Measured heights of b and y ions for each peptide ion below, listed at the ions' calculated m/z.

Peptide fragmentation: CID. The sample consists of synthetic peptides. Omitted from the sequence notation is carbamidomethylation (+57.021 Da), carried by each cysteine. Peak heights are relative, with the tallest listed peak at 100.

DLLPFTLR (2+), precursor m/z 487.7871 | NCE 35
229.12	29	b(2)
317.19	9	y(5) 2+
342.20	39	b(3)
373.73	13	y(6) 2+
633.37	100	y(5)
746.46	13	y(6)

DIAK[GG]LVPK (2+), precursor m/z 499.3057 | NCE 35
147.11	2	y(1)
229.12	19	b(2)
244.17	86	y(2)
300.16	5	b(3)
343.23	30	y(3)
385.25	51	y(6) 2+
441.79	33	y(7) 2+
456.32	22	y(4)
542.29	9	b(4)
655.38	21	b(5)
698.46	21	y(5)
754.45	100	b(6)
769.49	70	y(6)
851.50	5	b(7)

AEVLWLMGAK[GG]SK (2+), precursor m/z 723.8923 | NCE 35
234.14	6	y(2)
300.16	24	b(3)
368.19	2	y(6) 2+
413.24	17	b(4)
476.28	26	y(3)
517.78	5	y(8) 2+
547.32	24	y(4)
574.32	12	y(9) 2+
599.32	31	b(5)
604.34	100	y(5)
623.85	19	y(10) 2+
650.84	1	b(11) 2+
688.37	3	y(11) 2+
712.40	29	b(6)
735.38	84	y(6)
843.44	31	b(7)
848.47	84	y(7)
900.46	11	b(8)
971.50	14	b(9)
1034.55	68	y(8)
1147.63	16	y(9)
1213.64	11	b(10)
1246.70	2	y(10)
1300.67	7	b(11)

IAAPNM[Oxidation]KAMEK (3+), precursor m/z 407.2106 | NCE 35
147.11	2	y(1)
185.13	22	b(2)
256.17	8	b(3)
276.16	2	y(2)
353.22	2	b(4)
371.70	2	b(7) 2+
377.19	1	y(6) 2+
434.21	3	y(7) 2+
472.74	3	b(9) 2+
482.73	82	y(8) 2+
518.25	100	y(9) 2+
537.26	2	b(10) 2+
553.77	70	y(10) 2+

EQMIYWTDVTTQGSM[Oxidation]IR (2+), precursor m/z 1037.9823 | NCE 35
389.15	7	b(3)
435.24	6	y(3)
502.23	9	b(4)
522.27	9	y(4)
579.29	59	y(5)
665.30	15	b(5)
705.84	4	y(12) 2+
707.35	31	y(6)
787.37	4	y(13) 2+
808.40	49	y(7)
843.91	1	y(14) 2+
851.38	18	b(6)
909.45	100	y(8)
952.42	15	b(7)
973.46	2	y(16) 2+
1008.51	25	y(9)
1067.45	5	b(8)
1123.54	46	y(10)
1166.52	31	b(9)
1224.59	74	y(11)
1267.57	16	b(10)
1368.61	5	b(11)
1410.67	59	y(12)
1496.67	15	b(12)
1553.69	5	b(13)
1573.73	51	y(13)
1640.73	4	b(14)
1686.82	6	y(14)
1787.76	3	b(15)
1817.86	2	y(15)
1900.85	5	b(16)

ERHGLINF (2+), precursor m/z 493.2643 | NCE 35
166.09	7	y(1)
280.13	42	y(2)
286.15	13	b(2)
297.16	3	b(5) 2+
353.70	14	b(6) 2+
393.21	14	y(3)
410.72	100	b(7) 2+
423.21	6	b(3)
428.74	12	y(7) 2+
480.23	4	b(4)
563.32	2	y(5)
593.32	35	b(5)
700.38	20	y(6)
706.40	79	b(6)
820.44	7	b(7)

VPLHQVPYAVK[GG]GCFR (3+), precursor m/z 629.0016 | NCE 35
197.13	1	b(2)
322.19	3	y(2)
337.70	1	b(6) 2+
386.23	4	b(7) 2+
391.19	20	y(5) 2+
440.73	43	y(6) 2+
447.27	4	b(4)
467.76	4	b(8) 2+
476.25	16	y(7) 2+
482.22	27	y(3)
503.28	34	b(9) 2+
539.24	100	y(4)
552.81	17	b(10) 2+
557.78	5	y(8) 2+
575.33	12	b(5)
606.30	46	y(9) 2+
655.84	7	y(10) 2+
673.88	27	b(11) 2+
674.40	51	b(6)
702.39	6	b(12) 2+
719.87	2	y(11) 2+
771.45	3	b(7)
781.38	42	y(5)
782.41	19	b(13) 2+
788.40	14	y(12) 2+
844.94	8	y(13) 2+
855.94	3	b(14) 2+
880.45	12	y(6)
893.46	4	y(14) 2+
934.51	12	b(8)
951.48	6	y(7)
1005.55	25	b(9)
1104.62	16	b(10)
1211.60	3	y(9)

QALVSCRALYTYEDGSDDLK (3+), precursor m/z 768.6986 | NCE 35
260.20	28	y(2)
289.15	1	y(5) 2+
313.19	10	b(3)
375.22	10	y(3)
408.21	3	b(7) 2+
412.26	11	b(4)
439.69	3	y(8) 2+
443.73	8	b(8) 2+
490.25	11	y(4)
499.29	1	b(5)
500.27	14	b(9) 2+
521.22	11	y(9) 2+
571.75	14	y(10) 2+
577.28	14	y(5)
581.81	22	b(10) 2+
632.33	19	b(11) 2+
634.30	50	y(6)
653.28	26	y(11) 2+
659.32	8	b(6)
709.82	10	y(12) 2+
713.86	14	b(12) 2+
745.34	6	y(13) 2+
749.33	54	y(7)
815.42	1	b(7)
823.39	7	y(14) 2+
835.90	7	b(14) 2+
878.37	69	y(8)
886.46	6	b(8)
903.40	19	y(15) 2+
907.92	12	b(16) 2+
946.92	94	y(16) 2+
965.44	8	b(17) 2+
996.45	78	y(17) 2+
999.54	12	b(9)
1022.95	12	b(18) 2+
1041.44	46	y(9)
1053.00	100	y(18) 2+
1079.49	8	b(19) 2+
1088.52	6	y(19) 2+
1142.48	49	y(10)
1162.60	7	b(10)
1263.65	4	b(11)
1305.55	26	y(11)
1426.71	3	b(12)

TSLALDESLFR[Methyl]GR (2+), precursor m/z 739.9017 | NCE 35
232.14	5	y(2)
302.17	6	b(3)
373.21	6	b(4)
375.22	13	y(6) 2+
402.26	2	y(3)
439.75	100	y(7) 2+
486.29	4	b(5)
497.26	12	y(8) 2+
549.33	3	y(4)
553.80	4	y(9) 2+
589.32	8	y(10) 2+
601.32	11	b(6)
624.34	2	b(11) 2+
645.86	14	y(11) 2+
652.85	2	b(12) 2+
662.41	3	y(5)
689.38	7	y(12) 2+
730.36	93	b(7)
749.44	9	y(6)
817.39	1	b(8)
878.48	26	y(7)
930.48	1	b(9)
993.51	4	y(8)
1106.60	2	y(9)
1177.63	2	y(10)
1247.66	4	b(11)
1290.72	2	y(11)
1304.68	8	b(12)